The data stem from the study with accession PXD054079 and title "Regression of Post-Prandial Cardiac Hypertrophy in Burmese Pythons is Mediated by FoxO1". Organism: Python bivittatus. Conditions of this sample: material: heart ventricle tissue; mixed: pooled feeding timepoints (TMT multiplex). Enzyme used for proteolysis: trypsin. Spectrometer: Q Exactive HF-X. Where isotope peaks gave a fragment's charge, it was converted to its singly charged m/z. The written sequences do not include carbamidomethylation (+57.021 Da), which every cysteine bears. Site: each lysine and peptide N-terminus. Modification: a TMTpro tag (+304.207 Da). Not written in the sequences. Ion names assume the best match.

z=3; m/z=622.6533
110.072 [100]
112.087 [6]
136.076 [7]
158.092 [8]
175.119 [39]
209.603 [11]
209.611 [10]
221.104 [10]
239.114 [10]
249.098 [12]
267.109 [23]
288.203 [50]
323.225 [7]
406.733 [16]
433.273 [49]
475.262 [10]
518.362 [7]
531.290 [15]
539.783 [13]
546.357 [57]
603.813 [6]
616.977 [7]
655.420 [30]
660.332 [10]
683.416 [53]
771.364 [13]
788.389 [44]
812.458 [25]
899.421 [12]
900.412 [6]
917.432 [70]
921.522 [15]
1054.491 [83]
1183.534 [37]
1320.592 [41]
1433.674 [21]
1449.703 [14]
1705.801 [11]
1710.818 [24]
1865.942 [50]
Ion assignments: imm(H) = 110.072; imm(R-17) = 112.087; y1-17 = 158.092; y1 = 175.119; int HE-28 = 239.114; int HE-18 = 249.098; int HE = 267.109; y2 = 288.203; b4^2+ = 406.733; b1 = 433.273; b5^2+ = 475.262; a2 = 518.362; y4 = 531.290; b6^2+ = 539.783; b2 = 546.357; b7^2+ = 603.813; precursor-17^3+ = 616.977; a3 = 655.420; y5 = 660.332; b3 = 683.416; y6-17 = 771.364; y6 = 788.389; b4 = 812.458; y7-18 = 899.421; y7-17 = 900.412; y7 = 917.432; y8 = 1054.491; y9 = 1183.534; y10 = 1320.592; y11 = 1433.674; b9 = 1449.703; precursor = 1865.942
Candidates, best first:
1. QIHEHEQENELR (99%)
Formula: C72[13C]7H125N23[15N]2O27; Calculated mass: 1864.9352 Da; Mass error: +1.5 ppm; Matched intensity: 91%; Bonds covered: 11 of 11; Organism: Python bivittatus; Neutral mass: 1864.938 Da; Order taken from the database: none